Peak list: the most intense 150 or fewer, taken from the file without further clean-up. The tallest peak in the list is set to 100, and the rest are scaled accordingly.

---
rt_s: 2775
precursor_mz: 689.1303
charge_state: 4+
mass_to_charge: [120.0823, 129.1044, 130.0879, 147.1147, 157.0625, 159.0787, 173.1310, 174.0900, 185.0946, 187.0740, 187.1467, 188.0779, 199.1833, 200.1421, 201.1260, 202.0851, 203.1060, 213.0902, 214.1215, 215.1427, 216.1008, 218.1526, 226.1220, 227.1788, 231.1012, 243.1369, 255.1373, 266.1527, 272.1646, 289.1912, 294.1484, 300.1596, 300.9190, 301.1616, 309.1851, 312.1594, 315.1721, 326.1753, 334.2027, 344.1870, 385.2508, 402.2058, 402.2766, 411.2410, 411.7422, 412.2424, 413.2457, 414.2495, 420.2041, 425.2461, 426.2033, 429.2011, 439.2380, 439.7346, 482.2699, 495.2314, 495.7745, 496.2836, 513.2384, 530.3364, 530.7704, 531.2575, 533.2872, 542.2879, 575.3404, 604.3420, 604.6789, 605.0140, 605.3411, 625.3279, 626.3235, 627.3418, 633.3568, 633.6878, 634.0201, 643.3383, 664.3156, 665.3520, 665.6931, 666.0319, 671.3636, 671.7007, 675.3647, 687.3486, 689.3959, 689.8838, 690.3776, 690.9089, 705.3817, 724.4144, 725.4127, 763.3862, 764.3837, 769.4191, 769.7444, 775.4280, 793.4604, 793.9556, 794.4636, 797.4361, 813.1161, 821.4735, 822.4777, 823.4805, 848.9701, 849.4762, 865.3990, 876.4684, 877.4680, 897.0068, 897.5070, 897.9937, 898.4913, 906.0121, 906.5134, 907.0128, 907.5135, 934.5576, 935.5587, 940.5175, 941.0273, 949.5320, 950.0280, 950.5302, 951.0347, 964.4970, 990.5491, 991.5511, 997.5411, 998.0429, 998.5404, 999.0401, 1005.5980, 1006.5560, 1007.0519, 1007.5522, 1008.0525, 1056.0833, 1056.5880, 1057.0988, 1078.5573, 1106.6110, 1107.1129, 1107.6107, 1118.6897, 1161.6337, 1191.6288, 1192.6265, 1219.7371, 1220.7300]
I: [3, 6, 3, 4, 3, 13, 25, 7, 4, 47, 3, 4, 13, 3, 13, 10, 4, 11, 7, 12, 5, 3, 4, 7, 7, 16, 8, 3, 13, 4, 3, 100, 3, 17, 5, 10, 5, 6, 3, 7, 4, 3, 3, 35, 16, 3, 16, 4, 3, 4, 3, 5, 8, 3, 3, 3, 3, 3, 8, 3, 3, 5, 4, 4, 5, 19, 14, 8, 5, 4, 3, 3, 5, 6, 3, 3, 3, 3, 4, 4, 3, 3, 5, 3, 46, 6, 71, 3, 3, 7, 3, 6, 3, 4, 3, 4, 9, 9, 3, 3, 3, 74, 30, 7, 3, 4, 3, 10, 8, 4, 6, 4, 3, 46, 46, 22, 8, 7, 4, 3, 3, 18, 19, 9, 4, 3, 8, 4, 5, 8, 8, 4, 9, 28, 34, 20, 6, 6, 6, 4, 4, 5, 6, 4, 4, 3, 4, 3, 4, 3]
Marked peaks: 147.1147: y1; 218.1526: y2; 289.1912: y3; 402.2766: y4; 530.3364: y5; 334.2027: y6++; 724.4144: y7; 821.4735: y8; 411.2410: y8++; 934.5576: y9; 1005.5980: y10; 1118.6897: y11; 1219.7371: y12; 793.4604: y16++; 906.0121: y18++; 604.3420: y18+++; 949.5320: y19++; 633.3568: y19+++; 1006.5560: y20++; 671.3636: y20+++; 1056.0833: y21++; 1106.6110: y22++; 187.0740: b2; 300.1596: b3; 413.2457: b4; 542.2879: b5; 643.3383: b6; 129.1044: y1-H2O; 130.0879: y1-NH3; 200.1421: y2-H2O; 201.1260: y2-NH3; 385.2508: y4-NH3; 848.9701: y17-NH3++; 897.0068: y18-H2O++; 897.5070: y18-NH3++; 940.5175: y19-H2O++; 997.5411: y20-H2O++; 998.0429: y20-NH3++; 625.3279: b6-H2O; 159.0787: a2; 272.1646: a3; 174.0900: int. NS-CO; 185.0946: int. SP; 187.1467: int. TL-CO; 199.1833: int. LI-CO; 202.0851: int. NS; 203.1060: int. ET-CO; 213.0902: int. ET-H2O; 214.1215: int. VN; 215.1427: int. TL; 226.1220: int. PQ; 227.1788: int. LI; 231.1012: int. ET; 243.1369: int. IE; 315.1721: int. TVN; 326.1753: int. IET-H2O; 344.1870: int. IET; 402.2058: int. TVNS; 420.2041: int. PGHQ; 533.2872: int. PGHQI; 188.0779: b2 13C; 301.1616: b3 13C; 411.7422: y8++ 13C; 412.2424: y8++ 13C2; 414.2495: b4 13C; 604.6789: y18+++ 13C; 605.0140: y18+++ 13C2; 633.6878: y19+++ 13C; 634.0201: y19+++ 13C2; 671.7007: y20+++ 13C; 725.4127: y7 13C; 793.9556: y16++ 13C; 794.4636: y16++ 13C2; 822.4777: y8 13C; 823.4805: y8 13C2; 849.4762: y17-NH3++ 13C; 906.5134: y18++ 13C; 907.0128: y18++ 13C2; 907.5135: y18++ 13C3; 935.5587: y9 13C; 941.0273: y19-H2O++ 13C; 950.0280: y19++ 13C; 950.5302: y19++ 13C2; 951.0347: y19++ 13C3; 998.5404: y20-NH3++ 13C; 999.0401: y20-NH3++ 13C2; 1007.0519: y20++ 13C; 1007.5522: y20++ 13C2; 1008.0525: y20++ 13C3; 1056.5880: y21++ 13C; 1057.0988: y21++ 13C2; 1107.1129: y22++ 13C; 1107.6107: y22++ 13C2; 1220.7300: y12 13C
Candidates:
  DALIETVNSPQGTAHTLAIPGHQIAAK - very high
Modified residues: none | Mass error: +15.0 ppm | Bond coverage: 21 of 26

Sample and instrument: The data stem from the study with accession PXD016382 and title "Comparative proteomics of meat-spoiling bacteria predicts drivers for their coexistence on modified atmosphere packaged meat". Sample details: material: bacterial cells; medium: meat simulation medium; time: exponential growth phase. Protease for the digest: trypsin. Precursors were fragmented using HCD; instrument: Q Exactive HF-X.